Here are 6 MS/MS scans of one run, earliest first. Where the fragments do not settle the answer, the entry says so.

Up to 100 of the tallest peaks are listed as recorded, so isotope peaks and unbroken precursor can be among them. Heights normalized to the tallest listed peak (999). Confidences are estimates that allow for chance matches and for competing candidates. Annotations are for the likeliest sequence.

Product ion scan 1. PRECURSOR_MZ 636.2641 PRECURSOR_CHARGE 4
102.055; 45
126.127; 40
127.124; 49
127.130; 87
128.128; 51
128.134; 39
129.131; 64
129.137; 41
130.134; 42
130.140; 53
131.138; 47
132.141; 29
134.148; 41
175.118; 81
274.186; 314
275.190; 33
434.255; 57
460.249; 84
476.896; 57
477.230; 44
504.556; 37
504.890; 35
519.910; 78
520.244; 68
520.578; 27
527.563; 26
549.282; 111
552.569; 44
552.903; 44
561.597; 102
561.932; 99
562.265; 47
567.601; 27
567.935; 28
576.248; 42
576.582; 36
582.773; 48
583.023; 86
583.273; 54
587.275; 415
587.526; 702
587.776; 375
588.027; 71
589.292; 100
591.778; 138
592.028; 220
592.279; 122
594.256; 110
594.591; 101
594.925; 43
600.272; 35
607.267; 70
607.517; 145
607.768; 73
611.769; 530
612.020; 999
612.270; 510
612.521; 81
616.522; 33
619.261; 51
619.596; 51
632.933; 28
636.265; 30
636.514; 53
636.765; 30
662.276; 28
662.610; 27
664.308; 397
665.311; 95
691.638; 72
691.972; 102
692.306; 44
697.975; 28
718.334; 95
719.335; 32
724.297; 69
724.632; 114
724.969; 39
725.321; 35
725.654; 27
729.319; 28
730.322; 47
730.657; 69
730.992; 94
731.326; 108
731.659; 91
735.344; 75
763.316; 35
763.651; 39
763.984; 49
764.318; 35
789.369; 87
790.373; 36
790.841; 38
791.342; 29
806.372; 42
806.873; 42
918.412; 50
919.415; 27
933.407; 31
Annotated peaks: 102.055 [Imm-E]; 126.127 [reporter]; 127.124 [reporter]; 127.130 [reporter]; 128.128 [reporter]; 128.134 [reporter]; 129.131 [reporter]; 129.137 [reporter]; 130.134 [reporter]; 130.140 [reporter]; 131.138 [reporter]; 132.141 [reporter]; 134.148 [reporter]; 175.118 [y1]; 274.186 [y2]; 275.190 [y2 isotope]; 434.255 [b1]; 460.249 [y4]; 504.556 [y13+++]; 504.890 [y13+++ isotope]; 549.282 [b2]; 589.292 [y5]; 611.769 [parent-H3PO4++++]; 612.020 [parent-H3PO4++++ isotope]; 612.270 [parent-H3PO4++++ 2nd isotope]; 612.521 [parent-H3PO4++++ 3rd isotope]; 636.265 [parent++++]; 636.514 [parent++++ isotope]; 636.765 [parent++++ 2nd isotope]; 664.308 [b3]; 665.311 [b3 isotope]; 718.334 [y6]; 719.335 [y6 isotope]; 729.319 [b10++]; 735.344 [b4]; 789.369 [y7]; 790.373 [y7 isotope]; 790.841 [y14-H3PO4++]; 791.342 [y14-H3PO4++ isotope]; 918.412 [y8]; 919.415 [y8 isotope]; 933.407 [b6-H3PO4]
Call: (tmtpro)-EDDAES(ph)GGRRS(ph)EAEEGEVR
P(correct): 95%
Close rivals: none in contention
Formula: C87[13C]7H155N29[15N]2O47P2 | Calculated mass: 2541.0342 Da

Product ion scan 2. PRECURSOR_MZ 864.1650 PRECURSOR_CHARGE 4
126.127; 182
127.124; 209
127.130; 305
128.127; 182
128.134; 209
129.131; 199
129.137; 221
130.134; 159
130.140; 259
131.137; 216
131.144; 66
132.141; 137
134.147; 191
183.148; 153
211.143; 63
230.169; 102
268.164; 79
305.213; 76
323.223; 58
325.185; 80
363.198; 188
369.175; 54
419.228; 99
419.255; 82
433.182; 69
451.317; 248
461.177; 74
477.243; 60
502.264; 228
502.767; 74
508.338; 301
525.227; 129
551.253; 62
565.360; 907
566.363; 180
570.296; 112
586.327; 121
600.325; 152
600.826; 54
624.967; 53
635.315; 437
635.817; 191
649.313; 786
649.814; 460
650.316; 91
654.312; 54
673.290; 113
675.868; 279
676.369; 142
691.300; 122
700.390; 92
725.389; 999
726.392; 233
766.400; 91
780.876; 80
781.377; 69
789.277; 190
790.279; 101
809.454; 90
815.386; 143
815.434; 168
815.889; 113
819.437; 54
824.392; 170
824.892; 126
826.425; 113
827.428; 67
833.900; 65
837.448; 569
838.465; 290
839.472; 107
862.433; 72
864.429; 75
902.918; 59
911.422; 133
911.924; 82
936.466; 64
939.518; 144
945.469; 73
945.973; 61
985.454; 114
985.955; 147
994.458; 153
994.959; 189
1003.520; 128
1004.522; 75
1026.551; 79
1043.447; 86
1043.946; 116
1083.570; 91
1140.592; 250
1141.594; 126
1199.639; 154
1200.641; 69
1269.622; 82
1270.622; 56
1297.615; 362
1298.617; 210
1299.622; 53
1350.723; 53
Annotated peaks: 126.127 [reporter]; 127.124 [reporter]; 127.130 [reporter]; 128.127 [reporter]; 128.134 [reporter]; 129.131 [reporter]; 129.137 [reporter]; 130.134 [reporter]; 130.140 [reporter]; 131.137 [reporter]; 131.144 [reporter]; 132.141 [reporter]; 134.147 [reporter]; 183.148 [int(PL-CO)]; 211.143 [int(PL)]; 268.164 [int(PLG)]; 305.213 [tag ion]; 325.185 [int(PLGG)]; 363.198 [y4++]; 369.175 [int(PPSS)]; 419.228 [b6++]; 419.255 [b2]; 451.317 [y1]; 461.177 [int(PS(ph)PV)]; 502.264 [b8-H3PO4++]; 502.767 [b8-H3PO4++ isotope]; 508.338 [y2]; 551.253 [b8++]; 565.360 [y3]; 566.363 [y3 isotope]; 600.325 [b10-H3PO4++]; 600.826 [b10-H3PO4++ isotope]; 649.313 [b10++]; 649.814 [b10++ isotope]; 650.316 [b10++ 2nd isotope]; 675.868 [y11++]; 676.369 [y11++ isotope]; 700.390 [b5]; 725.389 [y4]; 726.392 [y4 isotope]; 780.876 [b13-H2O++]; 781.377 [b13-H2O++ isotope]; 809.454 [a6]; 819.437 [b6-H2O]; 824.392 [b14-H2O++]; 824.892 [b14-H2O++ isotope]; 837.448 [b6]; 838.465 [y5]; 839.472 [y5 isotope]; 911.422 [b16-H3PO4++]; 911.924 [b16-H3PO4++ isotope]; 939.518 [y6]; 1003.520 [b8-H3PO4]; 1004.522 [b8-H3PO4 isotope]; 1026.551 [y7]; 1043.447 [b18-H2O++]; 1043.946 [b18-H2O++ isotope]; 1083.570 [y8]; 1140.592 [y9]; 1141.594 [y9 isotope]; 1199.639 [b10-H3PO4]; 1200.641 [b10-H3PO4 isotope]; 1269.622 [a10]; 1270.622 [a10 isotope]; 1297.615 [b10]; 1298.617 [b10 isotope]; 1299.622 [b10 2nd isotope]; 1350.723 [y11]
Call: (tmtpro)-GGPPSHPS(ph)PVPPSSSS(ph)PSPLGGSTLC(cam)GGK(tmtpro)
P(correct): 50%
Close rivals: (tmtpro)-GGPPSHPS(ph)PVPPS(ph)SSSPSPLGGSTLC(cam)GGK(tmtpro) 30%; (tmtpro)-GGPPSHPS(ph)PVPPSSS(ph)SPSPLGGSTLC(cam)GGK(tmtpro) 10%

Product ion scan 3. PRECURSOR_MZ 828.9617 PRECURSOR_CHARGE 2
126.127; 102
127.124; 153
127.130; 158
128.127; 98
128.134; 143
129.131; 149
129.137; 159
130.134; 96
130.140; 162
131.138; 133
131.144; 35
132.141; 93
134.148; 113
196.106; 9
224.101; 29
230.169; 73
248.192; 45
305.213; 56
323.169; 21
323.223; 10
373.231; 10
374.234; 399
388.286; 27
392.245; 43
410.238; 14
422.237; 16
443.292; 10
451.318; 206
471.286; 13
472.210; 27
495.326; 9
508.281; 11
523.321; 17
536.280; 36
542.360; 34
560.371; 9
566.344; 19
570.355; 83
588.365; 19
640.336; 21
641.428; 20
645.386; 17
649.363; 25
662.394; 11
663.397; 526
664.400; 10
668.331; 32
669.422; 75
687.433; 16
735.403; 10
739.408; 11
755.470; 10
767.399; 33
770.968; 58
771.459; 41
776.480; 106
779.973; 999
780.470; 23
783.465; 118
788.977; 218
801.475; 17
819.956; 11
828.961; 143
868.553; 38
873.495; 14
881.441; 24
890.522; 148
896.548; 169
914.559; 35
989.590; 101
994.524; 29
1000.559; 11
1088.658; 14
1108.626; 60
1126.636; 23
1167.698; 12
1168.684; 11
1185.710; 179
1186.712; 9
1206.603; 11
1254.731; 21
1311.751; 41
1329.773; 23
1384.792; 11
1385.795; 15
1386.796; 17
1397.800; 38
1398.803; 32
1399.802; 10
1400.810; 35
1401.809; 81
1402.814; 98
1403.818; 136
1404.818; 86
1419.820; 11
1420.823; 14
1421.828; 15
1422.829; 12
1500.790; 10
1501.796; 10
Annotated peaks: 126.127 [reporter]; 127.124 [reporter]; 127.130 [reporter]; 128.127 [reporter]; 128.134 [reporter]; 129.131 [reporter]; 129.137 [reporter]; 130.134 [reporter]; 130.140 [reporter]; 131.138 [reporter]; 131.144 [reporter]; 132.141 [reporter]; 134.148 [reporter]; 305.213 [tag ion]; 410.238 [int(PVVN)]; 451.318 [y1]; 471.286 [b2-H3PO4]; 472.210 [b1]; 523.321 [int(PVVNL)]; 566.344 [y2]; 570.355 [b3-H3PO4]; 640.336 [a3]; 645.386 [y3-H2O]; 663.397 [y3]; 664.400 [y3 isotope]; 668.331 [b3]; 669.422 [b4-H3PO4]; 739.408 [a4]; 767.399 [b4]; 776.480 [y4]; 779.973 [parent-H3PO4++]; 780.470 [parent-H3PO4++ isotope]; 783.465 [b5-H3PO4]; 819.956 [parent-H2O++]; 828.961 [parent++]; 873.495 [y5-NH3]; 881.441 [b5]; 890.522 [y5]; 896.548 [b6-H3PO4]; 989.590 [y6]; 994.524 [b6]; 1088.658 [y7]; 1108.626 [b8-H3PO4]; 1167.698 [y8-H2O]; 1168.684 [y8-NH3]; 1185.710 [y8]; 1186.712 [y8 isotope]; 1206.603 [b8]
Call: (tmtpro)-S(ph)PVVNLPDK(tmtpro)
P(correct): 99%
Close rivals: none in contention
Formula: C59[13C]14H124N13[15N]4O23P | Calculated mass: 1655.9145 Da

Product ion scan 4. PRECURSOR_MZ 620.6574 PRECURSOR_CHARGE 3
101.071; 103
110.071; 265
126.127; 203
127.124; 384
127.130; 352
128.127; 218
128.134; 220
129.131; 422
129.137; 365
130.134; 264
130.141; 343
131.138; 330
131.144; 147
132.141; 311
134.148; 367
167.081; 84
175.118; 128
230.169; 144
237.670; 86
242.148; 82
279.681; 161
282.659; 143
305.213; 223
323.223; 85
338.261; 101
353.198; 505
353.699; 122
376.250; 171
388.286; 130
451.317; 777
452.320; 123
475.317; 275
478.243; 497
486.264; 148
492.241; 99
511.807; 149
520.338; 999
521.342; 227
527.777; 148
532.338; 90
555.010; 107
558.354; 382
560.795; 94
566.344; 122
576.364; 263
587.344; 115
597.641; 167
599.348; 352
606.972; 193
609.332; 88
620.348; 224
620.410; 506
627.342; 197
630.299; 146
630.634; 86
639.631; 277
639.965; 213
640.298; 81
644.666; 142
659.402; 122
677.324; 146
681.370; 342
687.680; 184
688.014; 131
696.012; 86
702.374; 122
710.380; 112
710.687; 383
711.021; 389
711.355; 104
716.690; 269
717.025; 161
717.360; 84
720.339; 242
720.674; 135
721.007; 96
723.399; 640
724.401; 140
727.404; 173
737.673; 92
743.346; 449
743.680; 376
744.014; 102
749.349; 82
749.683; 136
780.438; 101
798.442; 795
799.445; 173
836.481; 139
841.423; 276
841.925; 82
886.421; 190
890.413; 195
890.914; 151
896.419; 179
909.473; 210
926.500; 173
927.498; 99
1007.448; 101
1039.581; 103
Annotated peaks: 101.071 [Imm-Q]; 126.127 [reporter]; 127.124 [reporter]; 127.130 [reporter]; 128.127 [reporter]; 128.134 [reporter]; 129.131 [reporter]; 129.137 [reporter]; 130.134 [reporter]; 130.141 [reporter]; 131.138 [reporter]; 131.144 [reporter]; 132.141 [reporter]; 134.148 [reporter]; 175.118 [y1]; 305.213 [tag ion]; 376.250 [b1]; 475.317 [b2]; 486.264 [y4-H3PO4]; 558.354 [b3-H2O]; 576.364 [b3]; 599.348 [y5-H3PO4]; 659.402 [b4-CH4SO]; 723.399 [b4]; 724.401 [b4 isotope]; 727.404 [y6-H3PO4]; 798.442 [y7-H3PO4]; 799.445 [y7-H3PO4 isotope]; 836.481 [b5]; 896.419 [y7]; 926.500 [y8-H3PO4]; 927.498 [y8-H3PO4 isotope]; 1007.448 [y8-NH3]; 1039.581 [y9-H3PO4]
Call: (tmtpro)-AVTM(ox)LQAQLS(ph)LER
P(correct): 98%
Close rivals: none in contention
Formula: C70[13C]7H136N19[15N]2O27PS | Calculated mass: 1858.9548 Da

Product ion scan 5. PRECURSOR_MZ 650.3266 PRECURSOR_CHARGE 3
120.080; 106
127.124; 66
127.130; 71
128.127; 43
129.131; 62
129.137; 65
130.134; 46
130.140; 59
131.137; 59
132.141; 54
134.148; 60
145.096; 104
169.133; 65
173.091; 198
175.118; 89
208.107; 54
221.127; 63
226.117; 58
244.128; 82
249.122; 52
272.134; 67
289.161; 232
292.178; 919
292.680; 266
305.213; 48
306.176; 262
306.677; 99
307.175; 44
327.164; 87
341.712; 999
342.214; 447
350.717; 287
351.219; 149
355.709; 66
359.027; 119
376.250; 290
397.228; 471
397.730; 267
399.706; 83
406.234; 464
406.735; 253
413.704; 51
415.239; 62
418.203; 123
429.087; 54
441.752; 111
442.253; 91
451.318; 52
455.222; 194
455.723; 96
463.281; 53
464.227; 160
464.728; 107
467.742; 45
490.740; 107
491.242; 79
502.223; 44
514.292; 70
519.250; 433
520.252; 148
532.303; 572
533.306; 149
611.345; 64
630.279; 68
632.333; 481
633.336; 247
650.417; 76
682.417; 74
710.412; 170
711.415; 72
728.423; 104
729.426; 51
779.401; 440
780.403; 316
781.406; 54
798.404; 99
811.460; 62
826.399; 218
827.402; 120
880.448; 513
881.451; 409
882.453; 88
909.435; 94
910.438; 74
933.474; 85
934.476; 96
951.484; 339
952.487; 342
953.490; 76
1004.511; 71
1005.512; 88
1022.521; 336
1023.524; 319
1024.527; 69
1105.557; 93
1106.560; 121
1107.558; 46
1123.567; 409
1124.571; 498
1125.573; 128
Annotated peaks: 120.080 [Imm-F]; 127.124 [reporter]; 127.130 [reporter]; 128.127 [reporter]; 129.131 [reporter]; 129.137 [reporter]; 130.134 [reporter]; 130.140 [reporter]; 131.137 [reporter]; 132.141 [reporter]; 134.148 [reporter]; 145.096 [int(TA-CO)]; 173.091 [int(TA)]; 175.118 [y1]; 221.127 [int(TF-CO)]; 226.117 [int(TAA-H2O)]; 244.128 [int(TAA)]; 249.122 [int(TF)]; 272.134 [y2-NH3]; 289.161 [y2]; 305.213 [tag ion]; 376.250 [b1]; 418.203 [y3]; 463.281 [b2]; 502.223 [y4-NH3]; 519.250 [y4]; 520.252 [y4 isotope]; 532.303 [b3-H3PO4]; 533.306 [b3-H3PO4 isotope]; 630.279 [b3]; 632.333 [y5]; 633.336 [y5 isotope]; 728.423 [b5-H3PO4]; 729.426 [b5-H3PO4 isotope]; 779.401 [y6]; 780.403 [y6 isotope]; 781.406 [y6 2nd isotope]; 798.404 [a5]; 826.399 [b5]; 827.402 [b5 isotope]; 880.448 [y7]; 881.451 [y7 isotope]; 882.453 [y7 2nd isotope]; 909.435 [b6-H2O]; 910.438 [b6-H2O isotope]; 933.474 [y8-H2O]; 934.476 [y8-H2O isotope]; 951.484 [y8]; 952.487 [y8 isotope]; 953.490 [y8 2nd isotope]; 1004.511 [y9-H2O]; 1005.512 [y9-H2O isotope]; 1022.521 [y9]; 1023.524 [y9 isotope]; 1024.527 [y9 2nd isotope]; 1105.557 [y10-H2O]; 1106.560 [y10-H2O isotope]; 1107.558 [y10-H2O 2nd isotope]; 1123.567 [y10]; 1124.571 [y10 isotope]; 1125.573 [y10 2nd isotope]
Call: (tmtpro)-ASS(ph)PVTAATFITENR
P(correct): 98%
Close rivals: none in contention
Formula: C75[13C]7H135N20[15N]2O30P | Calculated mass: 1947.9628 Da

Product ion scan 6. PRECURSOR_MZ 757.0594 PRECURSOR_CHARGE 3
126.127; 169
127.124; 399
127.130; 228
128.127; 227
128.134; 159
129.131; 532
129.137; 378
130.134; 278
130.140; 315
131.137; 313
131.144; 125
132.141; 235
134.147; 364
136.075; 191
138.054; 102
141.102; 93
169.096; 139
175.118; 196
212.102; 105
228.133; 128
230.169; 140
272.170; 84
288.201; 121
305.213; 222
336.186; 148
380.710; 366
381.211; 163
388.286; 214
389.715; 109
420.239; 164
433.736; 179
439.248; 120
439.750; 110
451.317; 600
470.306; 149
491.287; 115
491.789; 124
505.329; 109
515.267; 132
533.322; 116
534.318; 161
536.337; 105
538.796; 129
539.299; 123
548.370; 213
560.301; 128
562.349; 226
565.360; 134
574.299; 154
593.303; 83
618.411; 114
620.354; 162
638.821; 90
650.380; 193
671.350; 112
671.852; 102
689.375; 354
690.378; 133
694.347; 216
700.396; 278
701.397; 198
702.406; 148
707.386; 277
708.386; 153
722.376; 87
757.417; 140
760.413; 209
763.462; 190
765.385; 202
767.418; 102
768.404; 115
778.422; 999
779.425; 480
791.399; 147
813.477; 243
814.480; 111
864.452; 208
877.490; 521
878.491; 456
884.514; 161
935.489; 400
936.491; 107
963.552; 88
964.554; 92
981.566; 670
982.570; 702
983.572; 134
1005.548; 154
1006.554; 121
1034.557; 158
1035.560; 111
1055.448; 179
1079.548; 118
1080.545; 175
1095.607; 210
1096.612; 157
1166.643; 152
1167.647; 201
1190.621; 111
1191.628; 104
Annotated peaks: 126.127 [reporter]; 127.124 [reporter]; 127.130 [reporter]; 128.127 [reporter]; 128.134 [reporter]; 129.131 [reporter]; 129.137 [reporter]; 130.134 [reporter]; 130.140 [reporter]; 131.137 [reporter]; 131.144 [reporter]; 132.141 [reporter]; 134.147 [reporter]; 175.118 [y1]; 288.201 [y2]; 305.213 [tag ion]; 420.239 [b1]; 470.306 [y4-H3PO4]; 491.287 [y9-H3PO4++]; 491.789 [y9-H3PO4++ isotope]; 505.329 [a2]; 533.322 [b2]; 620.354 [b3]; 689.375 [b4-H2O]; 690.378 [b4-H2O isotope]; 700.396 [y6-H3PO4]; 701.397 [y6-H3PO4 isotope]; 702.406 [y6-H3PO4 2nd isotope]; 707.386 [b4]; 708.386 [b4 isotope]; 760.413 [b5-H2O]; 778.422 [b5]; 779.425 [b5 isotope]; 813.477 [y7-H3PO4]; 814.480 [y7-H3PO4 isotope]; 877.490 [b6]; 878.491 [b6 isotope]; 884.514 [y8-H3PO4]; 981.566 [y9-H3PO4]; 982.570 [y9-H3PO4 isotope]; 983.572 [y9-H3PO4 2nd isotope]; 1005.548 [b7]; 1006.554 [b7 isotope]; 1079.548 [y9]; 1095.607 [y10-H3PO4]; 1096.612 [y10-H3PO4 isotope]; 1166.643 [y11-H3PO4]; 1167.647 [y11-H3PO4 isotope]; 1190.621 [b9]; 1191.628 [b9 isotope]
Call: (tmtpro)-DISSAVQANPALTELS(ph)LR
P(correct): 98%
Close rivals: none in contention
Formula: C88[13C]7H163N24[15N]2O35P | Calculated mass: 2268.1687 Da

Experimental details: Conditions of this sample: fraction: 1. Proteins were digested with trypsin. Fragmentation mode: HCD.